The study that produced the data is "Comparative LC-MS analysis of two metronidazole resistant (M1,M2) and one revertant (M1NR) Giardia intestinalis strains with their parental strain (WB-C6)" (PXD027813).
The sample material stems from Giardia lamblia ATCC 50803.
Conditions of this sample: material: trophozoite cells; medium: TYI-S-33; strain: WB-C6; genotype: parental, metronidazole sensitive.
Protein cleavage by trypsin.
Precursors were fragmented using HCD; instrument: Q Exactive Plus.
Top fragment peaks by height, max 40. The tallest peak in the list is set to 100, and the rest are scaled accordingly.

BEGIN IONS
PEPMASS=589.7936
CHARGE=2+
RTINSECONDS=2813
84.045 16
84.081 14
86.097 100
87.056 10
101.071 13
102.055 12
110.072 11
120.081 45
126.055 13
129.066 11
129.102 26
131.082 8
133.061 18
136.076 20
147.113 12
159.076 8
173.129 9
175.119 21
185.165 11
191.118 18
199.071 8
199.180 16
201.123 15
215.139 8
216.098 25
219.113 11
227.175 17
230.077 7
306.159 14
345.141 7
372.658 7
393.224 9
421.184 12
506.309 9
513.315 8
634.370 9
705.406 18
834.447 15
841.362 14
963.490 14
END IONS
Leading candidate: TNEEAQLAFR (confidence 99%)
Chemical formula: C50H79N15O18; Matched intensity: 56%; Bond coverage: 7 of 9; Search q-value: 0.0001; Observed mass: 1177.573 Da
Marked peaks:
y1 +R 175.119
y3 +AF 393.224
y4 +L 506.309
y5 +Q 634.370
y6 +A 705.406
y7 +E 834.447
y8 +E 963.490
b2 +TN 216.098
b3 +E 345.141
b2-NH3 199.071
int AF-CO 191.118
int AF 219.113
immonium E-H2O 84.045
immonium L/I 86.097
immonium N 87.056
immonium Q 101.071
immonium E 102.055
immonium F 120.081